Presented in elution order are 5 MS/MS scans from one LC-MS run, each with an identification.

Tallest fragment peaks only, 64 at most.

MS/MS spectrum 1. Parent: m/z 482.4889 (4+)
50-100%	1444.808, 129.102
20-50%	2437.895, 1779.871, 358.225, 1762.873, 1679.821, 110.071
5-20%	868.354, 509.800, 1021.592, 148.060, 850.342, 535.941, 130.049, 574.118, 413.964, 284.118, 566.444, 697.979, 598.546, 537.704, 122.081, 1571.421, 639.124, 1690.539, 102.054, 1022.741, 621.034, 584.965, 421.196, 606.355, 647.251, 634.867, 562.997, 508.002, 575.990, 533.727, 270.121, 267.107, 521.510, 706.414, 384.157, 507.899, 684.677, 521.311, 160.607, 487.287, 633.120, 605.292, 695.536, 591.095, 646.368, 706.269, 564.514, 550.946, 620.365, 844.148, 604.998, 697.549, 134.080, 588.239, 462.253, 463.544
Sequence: HEYHAETIKNVREATE
Estimated confidence: 90%
Not ruled out: n/a
Formula: C82H127N25O29
Observed mass: 1925.926 Da
Marked peaks:
* 148.060 = y1
* 605.292 = y5
* 267.107 = b2
* 284.118 = b4++
* 384.157 = b6++
* 868.354 = b7
* 1779.871 = b15
* 130.049 = y1-H2O
* 850.342 = b7-H2O
* 102.054 = imm(E)
* 110.071 = imm(H)

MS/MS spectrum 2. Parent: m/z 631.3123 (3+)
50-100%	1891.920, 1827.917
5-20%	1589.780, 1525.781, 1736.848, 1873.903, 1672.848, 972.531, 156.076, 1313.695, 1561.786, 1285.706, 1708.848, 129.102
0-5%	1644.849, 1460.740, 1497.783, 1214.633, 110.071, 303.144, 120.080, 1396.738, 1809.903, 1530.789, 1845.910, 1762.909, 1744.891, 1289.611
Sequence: RRIFVGQDNGAVM[Oxidation]EFH
Estimated confidence: 90%
Not ruled out: n/a
Formula: C82H126N26O24S
Protein match: WD repeat and FYVE domain-containing protein 1 (WDFY1, Q2KIY3)
Observed mass: 1890.915 Da
Marked peaks:
* 156.076 = y1
* 303.144 = y2
* 972.531 = b8
* 1214.633 = b11
* 1313.695 = b12
* 1460.740 = b13
* 1589.780 = b14
* 1736.848 = b15
* 1396.738 = b13-CH4SO
* 1525.781 = b14-CH4SO
* 1672.848 = b15-CH4SO
* 1285.706 = a12
* 1561.786 = a14
* 1708.848 = a15
* 1891.920 = parent
* 110.071 = imm(H)
* 120.080 = imm(F)

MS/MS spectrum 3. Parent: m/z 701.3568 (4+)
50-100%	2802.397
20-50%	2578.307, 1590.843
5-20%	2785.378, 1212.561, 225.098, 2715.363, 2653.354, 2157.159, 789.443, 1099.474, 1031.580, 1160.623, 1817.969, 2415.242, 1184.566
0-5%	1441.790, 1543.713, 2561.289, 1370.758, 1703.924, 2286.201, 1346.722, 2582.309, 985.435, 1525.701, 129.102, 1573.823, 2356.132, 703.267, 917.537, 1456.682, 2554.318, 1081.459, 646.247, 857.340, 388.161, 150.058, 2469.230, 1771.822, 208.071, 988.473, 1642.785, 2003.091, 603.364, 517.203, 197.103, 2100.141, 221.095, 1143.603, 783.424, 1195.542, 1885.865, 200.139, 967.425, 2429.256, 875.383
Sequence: SHYEEGPGKNIPFSVENKWRLLAM
Estimated confidence: 99%
Not ruled out: n/a
Formula: C127H192N34O36S
Observed mass: 2801.398 Da
Marked peaks:
* 150.058 = y1
* 221.095 = y2
* 603.364 = y5
* 789.443 = y6
* 917.537 = y7
* 1031.580 = y8
* 1160.623 = y9
* 1346.722 = y11
* 1590.843 = y13
* 1703.924 = y14
* 1817.969 = y15
* 2003.091 = y17
* 2100.141 = y18
* 2157.159 = y19
* 2286.201 = y20
* 1143.603 = y20++
* 2415.242 = y21
* 2578.307 = y22
* 2715.363 = y23
* 225.098 = b2
* 388.161 = b3
* 517.203 = b4
* 646.247 = b5
* 703.267 = b6
* 857.340 = b8
* 985.435 = b9
* 1099.474 = b10
* 1212.561 = b11
* 1456.682 = b13
* 1543.713 = b14
* 1642.785 = b15
* 1771.822 = b16
* 1885.865 = b17
* 2356.132 = b20
* 2469.230 = b21
* 2582.309 = b22
* 2653.354 = b23
* 1573.823 = y13-NH3
* 2561.289 = y22-NH3
* 967.425 = b9-H2O
* 1081.459 = b10-H2O
* 1195.542 = b11-NH3
* 1525.701 = b14-H2O
* 197.103 = a2
* 1184.566 = a11
* 2554.318 = a22
* 2802.397 = parent

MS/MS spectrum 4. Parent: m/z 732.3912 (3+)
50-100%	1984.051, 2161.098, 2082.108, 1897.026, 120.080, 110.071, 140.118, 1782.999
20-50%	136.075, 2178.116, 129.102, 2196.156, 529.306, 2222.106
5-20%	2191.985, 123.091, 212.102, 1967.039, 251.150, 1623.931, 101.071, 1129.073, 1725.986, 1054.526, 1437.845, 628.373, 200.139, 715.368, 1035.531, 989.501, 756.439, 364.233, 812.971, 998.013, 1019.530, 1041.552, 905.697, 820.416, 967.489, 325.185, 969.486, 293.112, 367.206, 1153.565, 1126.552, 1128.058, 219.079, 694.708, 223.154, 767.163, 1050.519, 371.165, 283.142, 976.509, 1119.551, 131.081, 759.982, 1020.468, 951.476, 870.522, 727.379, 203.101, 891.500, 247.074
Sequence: NPSDGTWLRLADLQVPRSGL
Estimated confidence: 90%
Not ruled out: n/a
Formula: C96H155N29O30
Protein match: Kelch-like ECH-associated protein 1 (KEAP1, A7MBG4)
Observed mass: 2194.152 Da
Marked peaks:
* 529.306 = y5
* 628.373 = y6
* 756.439 = y7
* 1437.845 = y13
* 1623.931 = y14
* 891.500 = y16++
* 1897.026 = y17
* 1984.051 = y18
* 212.102 = b2
* 1967.039 = y18-NH3
* 325.185 = internal QVP
* 101.071 = imm(Q)

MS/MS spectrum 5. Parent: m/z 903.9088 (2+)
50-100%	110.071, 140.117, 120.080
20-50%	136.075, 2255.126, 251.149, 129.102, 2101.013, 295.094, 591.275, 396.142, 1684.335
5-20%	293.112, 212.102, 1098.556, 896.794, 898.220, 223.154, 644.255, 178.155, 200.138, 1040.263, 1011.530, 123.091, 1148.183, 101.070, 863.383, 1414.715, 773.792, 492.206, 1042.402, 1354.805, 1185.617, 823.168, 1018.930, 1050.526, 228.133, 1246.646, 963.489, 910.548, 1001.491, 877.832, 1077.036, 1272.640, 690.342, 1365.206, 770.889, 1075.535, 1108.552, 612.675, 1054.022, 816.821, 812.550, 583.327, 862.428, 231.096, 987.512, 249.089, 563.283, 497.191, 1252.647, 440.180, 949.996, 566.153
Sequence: AGAEYVVESTGVFTTM[Oxidation]E
Estimated confidence: 90%
Not ruled out: n/a
Formula: C78H119N17O30S
Observed mass: 1805.803 Da
Marked peaks:
* 295.094 = y2
* 396.142 = y3
* 497.191 = y4
* 644.255 = y5
* 492.206 = b5
* 591.275 = b6
* 690.342 = b7
* 231.096 = y2-CH4SO
* 101.070 = a2
* 563.283 = a6
* 120.080 = imm(F)
* 136.075 = imm(Y)

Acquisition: The sample derives from Bos taurus. Was there a digestion step? No, the peptides were measured without protease treatment.